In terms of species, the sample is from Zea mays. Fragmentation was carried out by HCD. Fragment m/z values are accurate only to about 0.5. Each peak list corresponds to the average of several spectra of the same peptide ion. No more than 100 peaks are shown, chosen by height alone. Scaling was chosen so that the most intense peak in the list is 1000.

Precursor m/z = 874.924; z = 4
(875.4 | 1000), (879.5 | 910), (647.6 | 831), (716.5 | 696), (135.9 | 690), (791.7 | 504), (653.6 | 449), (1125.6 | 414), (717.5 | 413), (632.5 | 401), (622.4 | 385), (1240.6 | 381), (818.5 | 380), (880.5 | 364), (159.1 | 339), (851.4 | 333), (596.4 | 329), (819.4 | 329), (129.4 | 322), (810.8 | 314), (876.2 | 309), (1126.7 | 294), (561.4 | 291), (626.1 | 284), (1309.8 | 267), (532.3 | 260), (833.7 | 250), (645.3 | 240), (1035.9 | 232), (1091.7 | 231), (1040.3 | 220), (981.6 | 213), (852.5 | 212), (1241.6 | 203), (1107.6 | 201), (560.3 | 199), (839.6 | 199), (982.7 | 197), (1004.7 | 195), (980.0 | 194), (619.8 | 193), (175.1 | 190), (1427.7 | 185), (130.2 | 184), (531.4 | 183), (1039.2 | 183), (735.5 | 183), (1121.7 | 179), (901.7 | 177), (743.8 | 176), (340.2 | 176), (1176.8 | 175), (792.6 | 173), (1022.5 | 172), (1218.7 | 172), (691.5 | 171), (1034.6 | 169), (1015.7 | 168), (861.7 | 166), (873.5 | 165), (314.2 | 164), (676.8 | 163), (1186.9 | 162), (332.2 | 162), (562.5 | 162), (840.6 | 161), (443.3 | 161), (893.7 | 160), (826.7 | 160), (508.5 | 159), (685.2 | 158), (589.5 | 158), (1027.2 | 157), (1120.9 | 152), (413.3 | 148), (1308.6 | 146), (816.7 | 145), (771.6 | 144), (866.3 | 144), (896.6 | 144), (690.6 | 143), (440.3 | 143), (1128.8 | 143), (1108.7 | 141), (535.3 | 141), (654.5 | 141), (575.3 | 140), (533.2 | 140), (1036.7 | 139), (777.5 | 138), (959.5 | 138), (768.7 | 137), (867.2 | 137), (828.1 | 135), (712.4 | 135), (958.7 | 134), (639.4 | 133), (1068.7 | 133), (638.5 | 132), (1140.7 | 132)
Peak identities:
imm Y: 135.9
imm W: 159.1
y3-H2O: 314.2
y3: 332.2
b7^2: 440.3
y4-NH3: 443.3
b4: 532.3
y5: 561.4
b16^3: 596.4
y6: 632.5
b5: 645.3
b18^3: 653.6
b6: 716.5
b6+i: 717.5
b21^3: 791.7
b22^3: 810.8
y7: 818.5
b7: 879.5
b7+i: 880.5
b16^2: 893.7
b8-NH3: 959.5
y8: 981.6
b19-H2O^2: 1027.2
y9: 1068.7
y19^2: 1091.7
y10: 1125.6
y10+i: 1126.7
b21^2: 1186.9
b11: 1218.7
y11: 1240.6
y11+i: 1241.6
y24^2: 1309.8
Interpretation: RYPDLAYPGGKPM(+15.99)SVHATLWDGSYWATQQGK - 95%
Mods: oxidation on M13
Matched intensity: 42%
Bond coverage: 16 of 30